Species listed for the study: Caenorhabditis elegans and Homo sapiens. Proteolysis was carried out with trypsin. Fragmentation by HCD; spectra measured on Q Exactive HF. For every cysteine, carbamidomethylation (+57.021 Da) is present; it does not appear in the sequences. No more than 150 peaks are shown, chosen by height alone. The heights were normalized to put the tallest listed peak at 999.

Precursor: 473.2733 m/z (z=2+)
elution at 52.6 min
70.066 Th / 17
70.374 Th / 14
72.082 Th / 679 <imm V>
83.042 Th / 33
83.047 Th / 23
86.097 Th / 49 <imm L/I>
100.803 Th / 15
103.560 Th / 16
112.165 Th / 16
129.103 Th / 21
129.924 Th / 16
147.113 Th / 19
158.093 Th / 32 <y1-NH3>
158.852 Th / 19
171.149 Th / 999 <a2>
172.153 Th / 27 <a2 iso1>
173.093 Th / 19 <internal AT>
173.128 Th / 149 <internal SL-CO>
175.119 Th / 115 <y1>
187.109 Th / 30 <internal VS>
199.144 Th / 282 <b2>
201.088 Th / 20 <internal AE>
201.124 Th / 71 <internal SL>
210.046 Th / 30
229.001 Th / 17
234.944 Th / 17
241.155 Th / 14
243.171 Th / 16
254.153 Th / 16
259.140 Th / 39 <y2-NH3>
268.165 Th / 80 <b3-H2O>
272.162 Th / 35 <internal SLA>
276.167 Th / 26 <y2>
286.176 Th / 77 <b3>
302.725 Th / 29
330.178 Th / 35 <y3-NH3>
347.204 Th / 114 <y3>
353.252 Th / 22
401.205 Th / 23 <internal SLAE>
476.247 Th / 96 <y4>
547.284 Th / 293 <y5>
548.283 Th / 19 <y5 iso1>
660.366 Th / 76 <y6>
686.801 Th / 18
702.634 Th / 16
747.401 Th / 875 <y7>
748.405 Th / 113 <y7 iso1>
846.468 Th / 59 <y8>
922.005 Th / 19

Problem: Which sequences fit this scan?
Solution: VVSLAEATR [secure]

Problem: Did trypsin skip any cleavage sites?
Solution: None.

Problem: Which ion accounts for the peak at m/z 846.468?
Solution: The peak at m/z 846.468 is the ion y8, which here means the last 8 residues (VSLAEATR), charge 1+.

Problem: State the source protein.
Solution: Acetyl-CoA hydrolase (acer-1, Q18599, Caenorhabditis elegans), residues 40 to 48.